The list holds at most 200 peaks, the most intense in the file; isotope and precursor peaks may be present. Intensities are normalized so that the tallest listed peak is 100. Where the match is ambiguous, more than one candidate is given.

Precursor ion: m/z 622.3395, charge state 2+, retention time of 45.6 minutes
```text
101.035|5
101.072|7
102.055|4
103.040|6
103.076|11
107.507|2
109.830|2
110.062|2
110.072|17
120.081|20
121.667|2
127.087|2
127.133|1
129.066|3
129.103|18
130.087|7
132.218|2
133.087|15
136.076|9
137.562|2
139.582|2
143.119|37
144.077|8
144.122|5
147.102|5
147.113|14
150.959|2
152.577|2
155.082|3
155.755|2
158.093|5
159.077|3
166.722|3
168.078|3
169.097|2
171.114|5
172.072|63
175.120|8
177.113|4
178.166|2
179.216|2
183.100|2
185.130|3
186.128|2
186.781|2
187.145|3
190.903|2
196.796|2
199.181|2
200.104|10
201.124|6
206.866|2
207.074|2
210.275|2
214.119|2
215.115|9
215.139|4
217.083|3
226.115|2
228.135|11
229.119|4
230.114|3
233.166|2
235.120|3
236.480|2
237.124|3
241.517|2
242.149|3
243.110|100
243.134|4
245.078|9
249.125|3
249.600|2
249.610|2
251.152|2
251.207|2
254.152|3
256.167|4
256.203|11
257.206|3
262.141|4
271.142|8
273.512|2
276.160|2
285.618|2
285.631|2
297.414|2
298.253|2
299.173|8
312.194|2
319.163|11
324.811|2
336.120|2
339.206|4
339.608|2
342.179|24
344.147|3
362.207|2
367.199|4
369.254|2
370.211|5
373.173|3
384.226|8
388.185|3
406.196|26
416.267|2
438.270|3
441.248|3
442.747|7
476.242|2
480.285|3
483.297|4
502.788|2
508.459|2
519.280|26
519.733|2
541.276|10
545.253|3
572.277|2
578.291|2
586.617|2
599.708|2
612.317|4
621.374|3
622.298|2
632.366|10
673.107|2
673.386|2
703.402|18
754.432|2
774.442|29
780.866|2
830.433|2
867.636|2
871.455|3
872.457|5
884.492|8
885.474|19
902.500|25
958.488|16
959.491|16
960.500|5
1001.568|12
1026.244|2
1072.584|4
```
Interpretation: (+43.01)-GAAVQAAILSGDK
Est. probability: 99%
Mods: carbamylation on the N-terminus
Calculated monoisotopic mass: 1242.6568 Da
Explained intensity: 61%
Bond coverage: 12 of 12
Source protein: Heat shock cognate 71 kDa protein (HSPA8, P11142)
Position in protein: 372-384
Protein's organism: Homo sapiens
Measured neutral mass: 1242.664 Da
Annotation: 101.035 -> b1, 101.072 -> imm. Q, 129.103 -> y1-H2O, 130.087 -> y1-NH3, 143.119 -> int(AV-CO), 144.077 -> a2, 144.122 -> int(AV-CO) isotope, 147.113 -> y1, 171.114 -> int(AV), 172.072 -> b2, 185.130 -> int(AI), 200.104 -> int(QA), 201.124 -> int(LS), 215.115 -> a3, 228.135 -> int(VQ), 242.149 -> int(AAV), 243.110 -> b3, 256.167 -> int(AAI), 262.141 -> y2, 271.142 -> int(QAA), 299.173 -> int(AVQ), 319.163 -> y3, 342.179 -> b4, 369.254 -> int(AAIL), 370.211 -> int(AAVQ), 373.173 -> int(LSGD), 384.226 -> int(QAAI), 388.185 -> y4-H2O, 406.196 -> y4, 442.747 -> y9-H2O++, 519.280 -> y5, 541.276 -> b6, 612.317 -> b7, 632.366 -> y6, 703.402 -> y7, 774.442 -> y8, 884.492 -> y9-H2O, 885.474 -> y9-NH3, 902.500 -> y9, 1001.568 -> y10

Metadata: The biological source of the sample is Homo sapiens. Recorded for this sample: clinical group: histologically normal; time: adult; material: liver; extract: basic reversed-phase peptide fractionation; method: basic reversed-phase fractionation, LTQ Orbitrap Velos; fraction: 03. Fragmentation method: HCD.